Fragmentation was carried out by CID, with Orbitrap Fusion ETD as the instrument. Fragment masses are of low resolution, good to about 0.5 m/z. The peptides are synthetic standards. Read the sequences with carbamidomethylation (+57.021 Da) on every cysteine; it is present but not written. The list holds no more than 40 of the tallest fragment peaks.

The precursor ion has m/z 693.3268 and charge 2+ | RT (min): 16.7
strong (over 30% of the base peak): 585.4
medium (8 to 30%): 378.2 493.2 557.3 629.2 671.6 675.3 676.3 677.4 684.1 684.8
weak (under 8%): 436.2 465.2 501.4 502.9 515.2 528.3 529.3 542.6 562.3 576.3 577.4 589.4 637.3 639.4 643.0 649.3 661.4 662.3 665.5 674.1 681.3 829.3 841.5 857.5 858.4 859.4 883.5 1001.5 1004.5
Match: TDPAGSYHPVGER (probable, 90%)
Formula: C59H88N18O21
Theoretical neutral mass: 1384.6371 Da
Precursor mass error: +1.4 ppm
Peptide ends: one end was not made by the enzyme
Stretches of unproven order: P3-A4, G5-S6, Y7-H8, P9-R13
Interpreted peaks: y5 (557.3) | y7 (857.5) | y9 (1001.5) | y11²⁺ (585.4) | y12²⁺ (643.0) | b8 (829.3) | y6-NH3 (677.4) | prec-H2O²⁺ (684.1)